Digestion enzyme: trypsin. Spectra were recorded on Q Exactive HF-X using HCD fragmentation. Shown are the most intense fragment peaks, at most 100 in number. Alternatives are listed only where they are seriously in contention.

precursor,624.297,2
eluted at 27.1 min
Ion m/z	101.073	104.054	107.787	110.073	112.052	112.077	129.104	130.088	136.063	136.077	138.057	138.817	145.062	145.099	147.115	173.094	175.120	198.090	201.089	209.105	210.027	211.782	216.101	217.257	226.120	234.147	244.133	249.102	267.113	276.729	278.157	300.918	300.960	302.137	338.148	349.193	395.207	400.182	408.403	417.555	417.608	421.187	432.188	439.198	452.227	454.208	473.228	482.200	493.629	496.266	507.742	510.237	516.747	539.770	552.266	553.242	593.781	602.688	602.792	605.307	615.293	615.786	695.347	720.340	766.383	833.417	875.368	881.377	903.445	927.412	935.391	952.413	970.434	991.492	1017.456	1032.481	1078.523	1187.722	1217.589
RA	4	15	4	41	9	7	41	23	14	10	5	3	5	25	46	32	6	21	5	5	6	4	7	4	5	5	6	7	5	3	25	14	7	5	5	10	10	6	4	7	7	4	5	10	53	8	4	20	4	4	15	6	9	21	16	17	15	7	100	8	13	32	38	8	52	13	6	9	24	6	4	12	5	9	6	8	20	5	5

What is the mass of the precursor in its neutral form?
1246.579 Da, from (m/z − 1.00728) × 2.

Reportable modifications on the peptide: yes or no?
Reportable modification: yes; carbamylation on the N-terminus.

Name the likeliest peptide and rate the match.
[+43.0058]-TAEHAASSTAMK
Estimated probability: 90%
Runners-up: n/a

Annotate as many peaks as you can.
- imm. M, 104.054
- imm. H, 110.073
- y1-H2O, 129.104
- y1-NH3, 130.088
- b1, 145.062
- internal-TA-CO, 145.099
- y1, 147.115
- internal-TA, 173.094
- b2-H2O, 198.090
- internal-AE, 201.089
- internal-HA, 209.105
- b2, 216.101
- internal-EH-H2O, 249.102
- internal-EH, 267.113
- y2, 278.157
- internal-AEH, 338.148
- y3, 349.193
- y9^2, 452.227
- a4, 454.208
- b4, 482.200
- y10-H2O^2, 507.742
- y10^2, 516.747
- y11^2, 552.266
- b5, 553.242
- prec-H2O^2, 615.293
- prec-NH3^2, 615.786
- y7, 695.347
- y8, 766.383
- b9-H2O, 881.377
- y9, 903.445
- b10-H2O, 952.413
- b10, 970.434
- y10, 1032.481

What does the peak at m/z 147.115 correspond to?
What appears at m/z 147.115 is y1, namely the last residue (K), charge 1+.

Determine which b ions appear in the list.
b1, b2, b4, b5 and b10.

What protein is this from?
ATP synthase gamma chain (atpG, A0AB35FXB7, Leuconostoc gelidum), residues 251 to 262; the same sequence is also encoded elsewhere (other genes: 1).